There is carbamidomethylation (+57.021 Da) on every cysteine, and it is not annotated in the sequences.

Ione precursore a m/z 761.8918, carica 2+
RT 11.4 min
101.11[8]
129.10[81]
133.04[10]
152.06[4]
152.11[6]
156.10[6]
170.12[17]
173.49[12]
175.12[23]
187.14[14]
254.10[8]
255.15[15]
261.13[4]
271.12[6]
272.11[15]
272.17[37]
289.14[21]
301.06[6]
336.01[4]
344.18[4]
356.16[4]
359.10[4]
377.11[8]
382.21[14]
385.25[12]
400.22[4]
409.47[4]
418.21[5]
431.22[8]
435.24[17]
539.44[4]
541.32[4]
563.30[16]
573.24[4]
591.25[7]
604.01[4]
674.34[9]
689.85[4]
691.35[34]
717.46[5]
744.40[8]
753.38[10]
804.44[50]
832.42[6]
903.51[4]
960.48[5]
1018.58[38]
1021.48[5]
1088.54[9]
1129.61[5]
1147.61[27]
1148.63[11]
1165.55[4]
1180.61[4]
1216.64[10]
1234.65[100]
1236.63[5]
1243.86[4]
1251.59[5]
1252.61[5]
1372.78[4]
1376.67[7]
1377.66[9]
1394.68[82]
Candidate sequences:
* KCSEK[hydroxyisobutyryl]LQQYPR - 0.90
Modified residues: hydroxyisobutyrylation on K5
Calculated mass: 1521.7610 Da
Bond coverage: 10 of 10
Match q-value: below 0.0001
Species: Mus musculus
Order taken from the database: none
Interpreted peaks: 175.12 = y1 +R | 272.17 = y2 +P | 435.24 = y3 +Y | 563.30 = y4 +Q | 691.35 = y5 +Q | 804.44 = y6 +L | 1018.58 = y7 +K[hydroxyisobutyryl] | 1147.61 = y8 +E | 1234.65 = y9 +S | 1394.68 = y10 +C | 289.14 = b2 +KC | 832.42 = b6 | 960.48 = b7 +Q | 1088.54 = b8 +Q | 255.15 = y2-NH3 | 418.21 = y3-NH3 | 674.34 = y5-NH3 | 1129.61 = y8-H2O | 1216.64 = y9-H2O | 1376.67 = y10-H2O | 1377.66 = y10-NH3 | 271.12 = b2-H2O | 272.11 = b2-NH3 | 101.11 = a1 | 753.38 = parent-NH3++ | 359.10 = internal CSE-H2O | 377.11 = internal CSE | 431.22 = internal SEK[hydroxyisobutyryl] | 591.25 = internal CSEK[hydroxyisobutyryl] | 133.04 = C(cam) immonium

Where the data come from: Sampled organism(s): Mus musculus. The proteins had been digested by trypsin. Mass spectrometer Q Exactive Plus, fragmentation HCD.